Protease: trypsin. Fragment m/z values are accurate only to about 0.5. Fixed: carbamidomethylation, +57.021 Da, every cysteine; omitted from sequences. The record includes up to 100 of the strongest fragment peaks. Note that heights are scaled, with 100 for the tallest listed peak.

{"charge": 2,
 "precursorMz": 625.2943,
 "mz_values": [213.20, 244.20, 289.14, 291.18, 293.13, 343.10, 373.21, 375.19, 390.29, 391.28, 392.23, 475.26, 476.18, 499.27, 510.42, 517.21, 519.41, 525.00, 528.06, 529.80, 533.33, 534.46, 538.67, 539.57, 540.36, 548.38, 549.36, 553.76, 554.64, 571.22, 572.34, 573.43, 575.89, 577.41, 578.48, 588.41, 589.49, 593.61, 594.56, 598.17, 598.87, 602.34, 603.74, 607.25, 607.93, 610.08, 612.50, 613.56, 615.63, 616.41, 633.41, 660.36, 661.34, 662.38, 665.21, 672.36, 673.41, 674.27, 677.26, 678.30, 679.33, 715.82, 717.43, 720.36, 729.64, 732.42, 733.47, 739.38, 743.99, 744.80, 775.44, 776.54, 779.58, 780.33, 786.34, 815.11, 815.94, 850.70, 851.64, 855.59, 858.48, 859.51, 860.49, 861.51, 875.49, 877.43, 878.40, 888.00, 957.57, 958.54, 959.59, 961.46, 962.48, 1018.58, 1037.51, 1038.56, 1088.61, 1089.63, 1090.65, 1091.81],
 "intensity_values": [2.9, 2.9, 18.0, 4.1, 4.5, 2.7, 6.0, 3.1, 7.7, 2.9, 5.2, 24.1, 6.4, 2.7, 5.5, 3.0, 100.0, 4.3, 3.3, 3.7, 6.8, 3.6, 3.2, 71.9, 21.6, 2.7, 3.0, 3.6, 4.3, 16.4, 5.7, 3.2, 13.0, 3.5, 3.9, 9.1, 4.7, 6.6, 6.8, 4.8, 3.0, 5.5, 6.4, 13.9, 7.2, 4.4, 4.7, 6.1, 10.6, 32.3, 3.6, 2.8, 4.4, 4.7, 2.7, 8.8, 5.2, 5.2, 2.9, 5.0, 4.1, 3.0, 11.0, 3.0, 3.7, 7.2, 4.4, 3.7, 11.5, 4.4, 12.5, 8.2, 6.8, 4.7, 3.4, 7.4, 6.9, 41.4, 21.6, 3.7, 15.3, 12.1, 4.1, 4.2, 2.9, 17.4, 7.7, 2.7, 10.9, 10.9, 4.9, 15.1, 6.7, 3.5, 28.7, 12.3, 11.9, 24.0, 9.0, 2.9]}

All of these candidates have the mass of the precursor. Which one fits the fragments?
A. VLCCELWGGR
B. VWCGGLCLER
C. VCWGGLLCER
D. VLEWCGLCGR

A; VLCCELWGGR. Matching b and y ions: 15 for A, 3 for B, 4 for C and 8 for D.

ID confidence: high, 99%
Fragment assignments:
213.20: b2
289.14: y3
373.21: b3
475.26: y4
476.18: y4 isotope
519.41: y8^2+
533.33: b4
575.89: y9^2+
588.41: y5
589.49: y5 isotope
616.41: p-H2O^2+
662.38: b5
717.43: y6
775.44: b6
877.43: y7
878.40: y7 isotope
961.46: b7
962.48: b7 isotope
1018.58: b8
1037.51: y8
1038.56: y8 isotope